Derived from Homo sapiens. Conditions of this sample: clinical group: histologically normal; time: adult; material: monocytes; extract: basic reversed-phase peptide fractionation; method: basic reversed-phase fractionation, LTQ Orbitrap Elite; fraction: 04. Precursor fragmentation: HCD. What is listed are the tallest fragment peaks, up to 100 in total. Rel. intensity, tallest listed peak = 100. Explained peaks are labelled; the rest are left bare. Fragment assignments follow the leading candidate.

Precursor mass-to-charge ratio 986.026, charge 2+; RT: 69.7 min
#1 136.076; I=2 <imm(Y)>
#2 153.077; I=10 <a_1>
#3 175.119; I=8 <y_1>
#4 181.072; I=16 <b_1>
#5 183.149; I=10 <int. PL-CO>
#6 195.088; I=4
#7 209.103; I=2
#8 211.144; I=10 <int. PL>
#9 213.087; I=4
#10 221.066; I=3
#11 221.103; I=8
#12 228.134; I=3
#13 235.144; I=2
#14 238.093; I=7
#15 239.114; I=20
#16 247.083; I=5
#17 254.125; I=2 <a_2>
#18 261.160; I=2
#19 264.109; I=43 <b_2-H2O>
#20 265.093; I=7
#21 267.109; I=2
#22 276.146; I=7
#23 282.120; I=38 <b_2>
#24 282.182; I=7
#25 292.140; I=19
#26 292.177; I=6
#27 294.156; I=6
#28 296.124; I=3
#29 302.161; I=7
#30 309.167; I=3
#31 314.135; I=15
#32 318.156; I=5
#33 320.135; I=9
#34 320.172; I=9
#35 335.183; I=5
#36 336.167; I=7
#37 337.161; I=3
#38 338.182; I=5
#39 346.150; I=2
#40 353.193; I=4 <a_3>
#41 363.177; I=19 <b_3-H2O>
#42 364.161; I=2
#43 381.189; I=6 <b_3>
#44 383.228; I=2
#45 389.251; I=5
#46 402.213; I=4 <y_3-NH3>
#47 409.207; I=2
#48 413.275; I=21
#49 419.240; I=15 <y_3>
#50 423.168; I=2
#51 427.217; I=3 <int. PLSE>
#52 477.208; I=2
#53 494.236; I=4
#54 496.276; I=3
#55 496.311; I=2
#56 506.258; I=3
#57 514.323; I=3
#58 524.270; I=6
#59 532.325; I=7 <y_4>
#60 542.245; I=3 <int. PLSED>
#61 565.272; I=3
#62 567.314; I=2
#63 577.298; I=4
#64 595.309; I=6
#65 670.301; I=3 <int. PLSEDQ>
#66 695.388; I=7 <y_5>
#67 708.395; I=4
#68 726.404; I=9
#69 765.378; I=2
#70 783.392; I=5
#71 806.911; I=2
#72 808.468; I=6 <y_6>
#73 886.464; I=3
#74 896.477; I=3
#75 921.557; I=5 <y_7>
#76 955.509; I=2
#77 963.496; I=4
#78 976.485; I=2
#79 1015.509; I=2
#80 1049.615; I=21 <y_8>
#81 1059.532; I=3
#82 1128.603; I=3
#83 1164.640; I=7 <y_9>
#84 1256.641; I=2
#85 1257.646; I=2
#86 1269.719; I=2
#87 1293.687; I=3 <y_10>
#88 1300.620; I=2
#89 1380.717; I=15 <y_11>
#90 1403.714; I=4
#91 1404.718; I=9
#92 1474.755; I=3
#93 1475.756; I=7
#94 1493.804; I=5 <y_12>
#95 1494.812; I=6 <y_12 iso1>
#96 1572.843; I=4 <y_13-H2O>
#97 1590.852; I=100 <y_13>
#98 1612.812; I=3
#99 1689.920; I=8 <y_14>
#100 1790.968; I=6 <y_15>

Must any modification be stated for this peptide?
Yes; carbamylation on the N-terminus.

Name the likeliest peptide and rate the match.
(+43.01)-HTVPLSEDQLLYLPFR
Assignment confidence: 0.90

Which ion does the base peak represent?
The identity of the m/z 1590.852 peak is y_13: the last 13 residues (PLSEDQLLYLPFR), charge 1+.

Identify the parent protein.
Prostatic acid phosphatase (ACP3, P15309), residues 144 to 159.

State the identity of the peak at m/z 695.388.
The ion observed at m/z 695.388 is y_5. It represents the last 5 residues (YLPFR), charge 1+.